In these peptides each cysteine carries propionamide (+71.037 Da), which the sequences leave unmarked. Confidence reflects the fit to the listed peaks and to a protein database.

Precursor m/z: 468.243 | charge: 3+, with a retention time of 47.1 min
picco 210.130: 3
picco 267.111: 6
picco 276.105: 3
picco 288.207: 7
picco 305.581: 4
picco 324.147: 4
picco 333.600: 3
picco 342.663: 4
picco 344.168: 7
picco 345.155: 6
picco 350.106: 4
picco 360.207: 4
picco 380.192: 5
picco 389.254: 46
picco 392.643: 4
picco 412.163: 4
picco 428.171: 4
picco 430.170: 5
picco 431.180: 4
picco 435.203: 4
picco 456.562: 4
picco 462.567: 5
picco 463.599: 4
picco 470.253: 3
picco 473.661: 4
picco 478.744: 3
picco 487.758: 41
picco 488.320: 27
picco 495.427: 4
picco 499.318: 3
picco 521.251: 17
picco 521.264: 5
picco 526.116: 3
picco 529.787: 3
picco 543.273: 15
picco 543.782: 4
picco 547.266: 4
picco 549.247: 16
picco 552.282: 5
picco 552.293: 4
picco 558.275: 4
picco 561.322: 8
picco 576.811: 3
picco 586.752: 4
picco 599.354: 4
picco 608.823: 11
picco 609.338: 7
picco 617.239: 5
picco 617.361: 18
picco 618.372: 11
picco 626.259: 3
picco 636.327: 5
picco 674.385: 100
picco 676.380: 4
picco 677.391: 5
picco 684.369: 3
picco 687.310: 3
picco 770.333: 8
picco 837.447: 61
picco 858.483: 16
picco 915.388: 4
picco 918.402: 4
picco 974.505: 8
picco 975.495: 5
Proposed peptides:
1. WIEHYGEVTIR (prob. 0.99)
Intensity explained: 62%; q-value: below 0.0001; Protein's organism: Homo sapiens; Neutral mass: 1401.707 Da; Residues the ladder does not order: I10-R11
Peak identities: 267.111 (internal EH), 288.207 (y2), 380.192 (internal IEH), 389.254 (y3), 412.163 (internal EHY-H2O), 430.170 (internal EHY), 462.567 (p-NH3³⁺), 478.744 (y8-H2O²⁺), 487.758 (y8²⁺), 488.320 (y4), 543.273 (y9-H2O²⁺), 552.282 (y9²⁺), 599.354 (y5-H2O), 608.823 (y10²⁺), 617.361 (y5), 674.385 (y6), 837.447 (y7), 915.388 (b7), 974.505 (y8)

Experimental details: The sample was taken from Homo sapiens. Recorded for this sample: material: cerebral cortex; clinical group: chronic traumatic encephalopathy; extract: sarkosyl-insoluble fraction. The digestion used trypsin. Tandem mass spectra were obtained on timsTOF Pro.